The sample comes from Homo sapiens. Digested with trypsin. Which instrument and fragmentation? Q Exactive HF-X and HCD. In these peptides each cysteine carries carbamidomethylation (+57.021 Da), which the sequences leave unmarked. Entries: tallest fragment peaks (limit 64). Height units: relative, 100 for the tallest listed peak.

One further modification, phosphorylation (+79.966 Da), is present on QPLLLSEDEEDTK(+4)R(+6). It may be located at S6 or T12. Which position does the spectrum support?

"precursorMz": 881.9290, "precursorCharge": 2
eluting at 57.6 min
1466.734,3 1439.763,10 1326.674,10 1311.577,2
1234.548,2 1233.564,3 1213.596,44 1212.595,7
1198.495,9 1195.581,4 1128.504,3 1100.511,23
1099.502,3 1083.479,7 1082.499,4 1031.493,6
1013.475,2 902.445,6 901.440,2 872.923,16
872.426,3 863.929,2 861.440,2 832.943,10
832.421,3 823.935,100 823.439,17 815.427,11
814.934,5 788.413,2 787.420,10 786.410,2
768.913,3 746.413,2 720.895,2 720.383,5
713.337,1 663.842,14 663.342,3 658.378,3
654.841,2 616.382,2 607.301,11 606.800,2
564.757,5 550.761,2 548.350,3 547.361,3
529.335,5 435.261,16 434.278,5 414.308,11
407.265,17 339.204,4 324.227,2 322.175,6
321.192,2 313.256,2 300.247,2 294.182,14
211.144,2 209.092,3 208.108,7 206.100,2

y3 at 414.308, y6 at 787.420 and y8 at 1031.493 can be explained by S6 but not by T12. It is on S6, making the peptide QPLLLS(ph)EDEEDTK(+4)R(+6).

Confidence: 99%
Explained peaks:
y2 +K(+4)R(+6): 313.256
y3 +T: 414.308
y4 +D: 529.335
y5 +E: 658.378
y6 +E: 787.420
y7 +D: 902.445
y8 +E: 1031.493
y9 +S(ph): 1198.495
y10 +L: 1311.577
b3 +QPL: 339.204
y8-H2O: 1013.475
y9-H3PO4: 1100.511
y9-H3PO4 2+: 550.761
y10-H3PO4: 1213.596
y10-H3PO4 2+: 607.301
y11-H3PO4: 1326.674
y11-H3PO4 2+: 663.842
y12-H3PO4: 1439.763
y12-H3PO4 2+: 720.383
y13-H3PO4 2+: 768.913
b2-H2O: 208.108
b2-NH3: 209.092
b3-H2O: 321.192
b3-NH3: 322.175
b4-H2O: 434.278
b4-NH3: 435.261
b5-H2O: 547.361
b5-NH3: 548.350
precursor-H3PO4 2+: 832.943
precursor-H2O 2+: 872.923
internal-PL: 211.144
internal-PLL: 324.227